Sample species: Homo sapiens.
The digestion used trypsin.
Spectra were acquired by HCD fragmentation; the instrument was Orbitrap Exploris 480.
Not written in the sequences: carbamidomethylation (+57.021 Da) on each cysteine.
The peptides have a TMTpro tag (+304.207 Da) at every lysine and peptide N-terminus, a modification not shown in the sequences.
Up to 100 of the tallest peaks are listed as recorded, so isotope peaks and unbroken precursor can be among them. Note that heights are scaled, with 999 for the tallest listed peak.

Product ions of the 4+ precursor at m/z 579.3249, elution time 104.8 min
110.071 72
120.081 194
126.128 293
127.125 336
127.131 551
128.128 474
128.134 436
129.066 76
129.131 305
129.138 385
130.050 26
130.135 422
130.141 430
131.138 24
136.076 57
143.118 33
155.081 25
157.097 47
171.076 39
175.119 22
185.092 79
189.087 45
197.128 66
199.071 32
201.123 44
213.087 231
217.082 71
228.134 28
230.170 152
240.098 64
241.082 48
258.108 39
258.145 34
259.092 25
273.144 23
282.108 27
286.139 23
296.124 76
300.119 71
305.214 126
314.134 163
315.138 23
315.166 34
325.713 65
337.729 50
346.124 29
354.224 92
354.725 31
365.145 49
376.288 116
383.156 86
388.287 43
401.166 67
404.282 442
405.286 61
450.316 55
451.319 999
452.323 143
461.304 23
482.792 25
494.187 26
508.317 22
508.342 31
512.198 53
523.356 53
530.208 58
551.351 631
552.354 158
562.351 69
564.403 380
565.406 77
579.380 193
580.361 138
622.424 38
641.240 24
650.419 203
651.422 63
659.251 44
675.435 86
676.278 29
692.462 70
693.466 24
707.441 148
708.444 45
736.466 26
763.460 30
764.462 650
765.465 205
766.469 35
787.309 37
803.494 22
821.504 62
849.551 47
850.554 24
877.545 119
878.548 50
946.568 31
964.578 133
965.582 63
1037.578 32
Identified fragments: 120.081 (imm F), 126.128 (reporter ion), 127.125 (reporter ion), 127.131 (reporter ion), 128.128 (reporter ion), 128.134 (reporter ion), 129.131 (reporter ion), 129.138 (reporter ion), 130.135 (reporter ion), 130.141 (reporter ion), 131.138 (reporter ion), 157.097 (int. VG), 171.076 (int. TS-H2O), 185.092 (int. SP), 189.087 (int. TS), 199.071 (int. DT-H2O), 201.123 (int. LS), 213.087 (int. PD), 217.082 (int. DT), 228.134 (int. GGL), 240.098 (int. EQ-H2O), 241.082 (int. EE-H2O), 258.108 (int. EQ), 258.145 (int. GLS), 259.092 (int. EE), 282.108 (int. SPD-H2O), 296.124 (int. PDT-H2O), 300.119 (int. SPD), 305.214 (whole tag), 314.134 (int. PDT), 315.138 (int. PDT iso1), 315.166 (int. GGLS), 346.124 (int. SEE), 376.288 (a1+), 401.166 (int. SPDT), 404.282 (b1+), 405.286 (b1+ iso1), 451.319 (y1+), 452.323 (y1+ iso1), 523.356 (a2+), 530.208 (int. PDTSE), 551.351 (b2+), 552.354 (b2+ iso1), 564.403 (y2+), 565.406 (y2+ iso1), 622.424 (a3+), 650.419 (b3+), 651.422 (b3+ iso1), 659.251 (int. PDTSEE), 675.435 (y3-NH3+), 692.462 (y3+), 693.466 (y3+ iso1), 707.441 (b4+), 708.444 (b4+ iso1), 736.466 (a5+), 764.462 (b5+), 765.465 (b5+ iso1), 766.469 (b5+ iso2), 803.494 (y4-H2O+), 821.504 (y4+), 849.551 (a6+), 850.554 (a6+ iso1), 877.545 (b6+), 878.548 (b6+ iso1), 946.568 (b7-H2O+), 964.578 (b7+), 965.582 (b7+ iso1), 1037.578 (y6+)
Best hit: VFVGGLSPDTSEEQIK - 99%
Molecular formula: C91[13C]14H170N20[15N]4O33; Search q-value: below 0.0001; Protein match: Heterogeneous nuclear ribonucleoprotein D-like (HNRNPDL, O14979); Protein's organism: Homo sapiens; Precursor neutral mass: 2313.270 Da